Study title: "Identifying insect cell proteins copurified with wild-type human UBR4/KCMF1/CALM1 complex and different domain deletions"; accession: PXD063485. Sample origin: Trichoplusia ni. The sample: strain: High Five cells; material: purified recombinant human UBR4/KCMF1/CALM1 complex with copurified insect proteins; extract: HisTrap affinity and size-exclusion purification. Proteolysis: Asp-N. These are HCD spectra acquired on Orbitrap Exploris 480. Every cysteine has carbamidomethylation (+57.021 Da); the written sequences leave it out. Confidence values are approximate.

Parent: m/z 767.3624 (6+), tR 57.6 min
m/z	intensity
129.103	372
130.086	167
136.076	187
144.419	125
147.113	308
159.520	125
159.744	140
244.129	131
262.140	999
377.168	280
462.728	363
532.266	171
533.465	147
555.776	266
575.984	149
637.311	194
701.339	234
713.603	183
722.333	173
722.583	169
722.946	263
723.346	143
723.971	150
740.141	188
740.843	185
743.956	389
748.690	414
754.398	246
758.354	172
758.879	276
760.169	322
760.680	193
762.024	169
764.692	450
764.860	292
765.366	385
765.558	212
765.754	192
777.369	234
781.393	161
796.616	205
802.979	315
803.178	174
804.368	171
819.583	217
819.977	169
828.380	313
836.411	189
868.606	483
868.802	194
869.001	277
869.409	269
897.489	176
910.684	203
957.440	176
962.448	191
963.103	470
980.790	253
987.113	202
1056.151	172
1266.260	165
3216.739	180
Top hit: DCHGRGLKVSYQQIAPHMTRQFQSRCPTCHGQGETIN(deam)DK - highly likely, 90%
Chemical formula: C190H300N64O62S4; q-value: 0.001; Protein's organism: Trichoplusia ni
Ion assignments:
mz,ion
129.10,y1-H2O
130.09,y1-NH3
136.08,immonium Y
147.11,y1
244.13,y2-H2O
262.14,y2
377.17,y3
462.73,b8^2
555.78,b10^2
637.31,b11^2
701.34,b12^2
765.37,b13^2
777.37,y7
962.45,y9